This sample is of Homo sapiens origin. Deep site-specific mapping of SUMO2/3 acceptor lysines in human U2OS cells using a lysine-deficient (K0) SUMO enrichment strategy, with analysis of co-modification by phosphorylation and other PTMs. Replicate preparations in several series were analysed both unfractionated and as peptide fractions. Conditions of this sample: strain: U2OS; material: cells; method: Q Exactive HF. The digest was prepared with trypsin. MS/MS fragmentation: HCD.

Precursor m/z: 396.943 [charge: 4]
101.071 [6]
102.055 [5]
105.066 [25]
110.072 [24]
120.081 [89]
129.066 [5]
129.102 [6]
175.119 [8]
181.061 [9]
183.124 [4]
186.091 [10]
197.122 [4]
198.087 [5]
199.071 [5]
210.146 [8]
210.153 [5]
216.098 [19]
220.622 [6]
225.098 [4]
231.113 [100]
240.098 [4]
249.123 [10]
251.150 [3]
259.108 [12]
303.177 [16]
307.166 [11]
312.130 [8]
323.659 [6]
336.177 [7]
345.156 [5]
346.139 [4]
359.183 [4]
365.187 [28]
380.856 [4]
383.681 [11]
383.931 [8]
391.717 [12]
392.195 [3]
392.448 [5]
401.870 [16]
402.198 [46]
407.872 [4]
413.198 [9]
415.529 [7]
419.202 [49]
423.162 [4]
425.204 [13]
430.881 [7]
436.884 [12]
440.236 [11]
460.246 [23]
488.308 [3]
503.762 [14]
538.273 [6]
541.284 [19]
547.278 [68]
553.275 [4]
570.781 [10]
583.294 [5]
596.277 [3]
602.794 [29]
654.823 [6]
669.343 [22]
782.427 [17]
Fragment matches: 175.119 [y1]; 303.177 [y2]; 440.236 [y3]; 220.622 [y3++]; 541.284 [y4]; 669.343 [y5]; 782.427 [y6]; 391.717 [y6++]; 460.246 [y7++]; 307.166 [y7+++]; 503.762 [y8++]; 336.177 [y8+++]; 547.278 [y9++]; 365.187 [y9+++]; 407.872 [y10+++]; 654.823 [y11++]; 436.884 [y11+++]; 538.273 [y9-H2O++]; 602.794 [y10-NH3++]; 259.108 [b2-H2O]; 346.139 [b3-H2O]; 102.055 [a1]; 249.123 [a2]; 198.087 [internal-SQ-H2O]; 216.098 [internal-SQ]; 225.098 [internal-SH]; 251.150 [internal-HL]; 312.130 [internal-SSH]; 101.071 [imm Q]; 110.072 [imm H]; 120.081 [imm F]
Peptide: EFSQSSHLQTHQR [99%]
Calculated monoisotopic mass: 1583.7441 Da | Backbone bonds with an ion: 11 of 12 | Neutral mass: 1583.743 Da